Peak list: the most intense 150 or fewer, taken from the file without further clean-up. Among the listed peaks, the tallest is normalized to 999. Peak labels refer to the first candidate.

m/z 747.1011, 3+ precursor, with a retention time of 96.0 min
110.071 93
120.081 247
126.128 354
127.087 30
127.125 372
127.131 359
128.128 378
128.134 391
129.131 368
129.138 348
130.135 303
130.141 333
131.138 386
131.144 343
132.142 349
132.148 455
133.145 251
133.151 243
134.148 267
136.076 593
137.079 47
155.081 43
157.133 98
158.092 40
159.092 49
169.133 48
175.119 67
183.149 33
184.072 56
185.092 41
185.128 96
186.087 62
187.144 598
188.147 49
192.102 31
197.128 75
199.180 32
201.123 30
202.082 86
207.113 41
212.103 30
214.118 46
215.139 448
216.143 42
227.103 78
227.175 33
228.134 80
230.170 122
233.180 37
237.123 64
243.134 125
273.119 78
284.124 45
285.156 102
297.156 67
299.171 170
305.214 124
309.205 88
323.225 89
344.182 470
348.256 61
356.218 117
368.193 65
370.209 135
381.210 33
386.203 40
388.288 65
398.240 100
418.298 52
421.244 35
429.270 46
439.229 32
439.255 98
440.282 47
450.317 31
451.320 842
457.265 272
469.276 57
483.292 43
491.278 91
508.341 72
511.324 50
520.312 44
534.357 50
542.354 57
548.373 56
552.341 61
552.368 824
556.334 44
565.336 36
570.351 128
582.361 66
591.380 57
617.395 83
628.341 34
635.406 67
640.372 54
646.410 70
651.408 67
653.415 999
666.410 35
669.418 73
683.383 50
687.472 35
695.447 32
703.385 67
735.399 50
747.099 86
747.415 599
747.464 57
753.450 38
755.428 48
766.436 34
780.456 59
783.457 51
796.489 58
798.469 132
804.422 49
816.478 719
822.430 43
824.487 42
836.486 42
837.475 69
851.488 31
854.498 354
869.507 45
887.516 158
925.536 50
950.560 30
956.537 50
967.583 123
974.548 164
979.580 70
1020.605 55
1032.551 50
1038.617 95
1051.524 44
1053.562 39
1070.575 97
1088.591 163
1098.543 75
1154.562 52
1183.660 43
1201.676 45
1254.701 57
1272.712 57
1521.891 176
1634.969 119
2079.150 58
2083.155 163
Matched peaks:
* 451.32 = y1
* 552.37 = y2
* 653.42 = y3
* 816.48 = y4
* 887.52 = y5
* 974.55 = y6
* 1088.59 = y7
* 1201.68 = y8
* 1272.71 = y9
* 215.14 = b2
* 344.18 = b3
* 457.27 = b4
* 570.35 = b5
* 669.42 = b6
* 783.46 = b7
* 854.50 = b8
* 967.58 = b9
* 1038.62 = b10
* 534.36 = y2-18
* 635.41 = y3-18
* 798.47 = y4-18
* 869.51 = y5-18
* 956.54 = y6-18
* 1070.58 = y7-18
* 1183.66 = y8-18
* 1254.70 = y9-18
* 628.34 = y9-17^2+
* 197.13 = b2-18
* 439.26 = b4-18
* 552.34 = b5-18
* 651.41 = b6-18
* 766.44 = b7-17
* 836.49 = b8-18
* 837.48 = b8-17
* 950.56 = b9-17
* 1020.61 = b10-18
* 187.14 = a2
* 429.27 = a4
* 542.35 = a5
* 747.10 = p^3+
* 157.13 = AI-28 internal
* 158.09 = NA-28 internal
* 184.07 = NS-18 internal
* 185.13 = AI internal
* 186.09 = NA internal
* 199.18 = LL-28 internal
* 202.08 = NS internal
* 214.12 = VN internal
* 227.18 = LL internal
* 228.13 = IN internal
* 243.13 = LE internal
* 273.12 = NSA internal
* 285.16 = VNA internal
* 299.17 = NAI internal
* 356.22 = LEL internal
* 370.21 = NAIA internal
* 386.20 = AINS internal
* 398.24 = LVNA internal
* 136.08 = Imm-Y
* 305.21 = whole tag
* 126.13 = tag reporter
* 127.13 = tag reporter
* 127.13 = tag reporter
* 128.13 = tag reporter
* 128.13 = tag reporter
* 129.13 = tag reporter
* 129.14 = tag reporter
* 130.14 = tag reporter
* 130.14 = tag reporter
* 131.14 = tag reporter
* 131.14 = tag reporter
* 132.14 = tag reporter
* 132.15 = tag reporter
* 133.15 = tag reporter
* 133.15 = tag reporter
* 134.15 = tag reporter
* 137.08 = Imm-Y iso1
* 188.15 = a2 iso1
* 216.14 = b2 iso1
Suggested sequence: TLELLVNAIAINSAYTTK(+304.21)
Posterior probability: 99%
Mods: a TMTpro tag on K18
Formula: C95[13C]7H172N22[15N]2O31
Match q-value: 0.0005
Protein: Plasma membrane calcium-transporting ATPase 2 (Atp2b2, P11506)
Protein positions: 534-551
Organism: Rattus norvegicus

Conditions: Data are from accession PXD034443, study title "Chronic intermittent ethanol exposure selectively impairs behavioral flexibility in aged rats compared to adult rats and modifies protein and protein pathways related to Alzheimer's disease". Sample species: Rattus norvegicus. Protein digestion was performed with trypsin. Spectra were acquired on Q Exactive HF.